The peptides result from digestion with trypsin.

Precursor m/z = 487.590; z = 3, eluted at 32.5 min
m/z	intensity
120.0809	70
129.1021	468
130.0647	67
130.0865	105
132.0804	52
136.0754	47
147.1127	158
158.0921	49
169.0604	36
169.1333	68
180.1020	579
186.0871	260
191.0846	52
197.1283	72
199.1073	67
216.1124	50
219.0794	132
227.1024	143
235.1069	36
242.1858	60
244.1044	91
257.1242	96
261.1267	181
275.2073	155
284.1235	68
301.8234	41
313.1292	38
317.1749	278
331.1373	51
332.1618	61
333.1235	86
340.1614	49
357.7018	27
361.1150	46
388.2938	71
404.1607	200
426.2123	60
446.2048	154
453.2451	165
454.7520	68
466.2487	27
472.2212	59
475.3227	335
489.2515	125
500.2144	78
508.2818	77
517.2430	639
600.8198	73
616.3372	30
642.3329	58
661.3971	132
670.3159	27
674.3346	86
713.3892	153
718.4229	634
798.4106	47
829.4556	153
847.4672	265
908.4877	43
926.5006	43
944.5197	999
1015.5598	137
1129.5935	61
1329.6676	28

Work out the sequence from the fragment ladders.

Precursor m/z = 487.590, charge = 3+, neutral mass = 1459.748 Da.

y-ion series, C-terminus onward, starting at 19.018 (water plus a proton):
y1 147.1127: +128.0949 = K
y2 275.2073: +128.0946 = K
y3 388.2938: +113.0865 = L/I
y4 475.3227: +87.0289 = S
y5 661.3971: +186.0744 = W
y6 718.4229: +57.0258 = G
y7 847.4672: +129.0443 = E
y8 944.5197: +97.0525 = P
y9 1015.5598: +71.0401 = A
y10 1129.5935: +114.0337 = N
How far from the last y ion to MH+? 331.16 = an open gap

b series, N-terminal residue first, counted from a proton (1.007):
b2 261.1267: +260.1194 = a mass that would fit L/I + M(+15.99), or P + Y
b3 332.1618: +71.0351 = A
b4 446.2048: +114.0430 = N
b5 517.2430: +71.0382 = A

Together the steps give {260.1194}ANAPEGWSLKK, with each open stretch written as its mass. Leu and Ile weigh the same, so both are written L.

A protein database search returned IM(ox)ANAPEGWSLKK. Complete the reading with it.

260.1194 = IM(ox) (calculated 260.119)
Whole peptide: calculated 1459.749 Da, measured 1459.748.

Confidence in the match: confident, 99%
What each peak is:
m/z 129.1021: y1-H2O
m/z 130.0865: y1-NH3
m/z 147.1127: y1
m/z 158.0921: internal-AN-CO
m/z 186.0871: internal-AN
m/z 191.0846: internal-M(ox)A-CO
m/z 197.1283: b2-CH4SO
m/z 199.1073: internal-PE-CO
m/z 219.0794: internal-M(ox)A
m/z 227.1024: internal-PE
m/z 242.1858: internal-LK
m/z 257.1242: internal-ANA
m/z 261.1267: b2
m/z 275.2073: y2
m/z 284.1235: internal-PEG
m/z 313.1292: internal-GWS-H2O
m/z 331.1373: internal-GWS
m/z 332.1618: b3
m/z 333.1235: internal-M(ox)AN
m/z 388.2938: y3
m/z 404.1607: internal-M(ox)ANA
m/z 446.2048: b4
m/z 453.2451: b5-CH4SO
m/z 475.3227: y4
m/z 489.2515: a5
m/z 500.2144: b5-NH3
m/z 508.2818: y9(2+)
m/z 517.2430: b5
m/z 600.8198: y11(2+)
m/z 661.3971: y5
m/z 670.3159: internal-PEGWSL
m/z 674.3346: y12(2+)
m/z 718.4229: y6
m/z 829.4556: y7-H2O
m/z 847.4672: y7
m/z 926.5006: y8-H2O
m/z 944.5197: y8
m/z 1015.5598: y9
m/z 1129.5935: y10
m/z 1329.6676: y12-H2O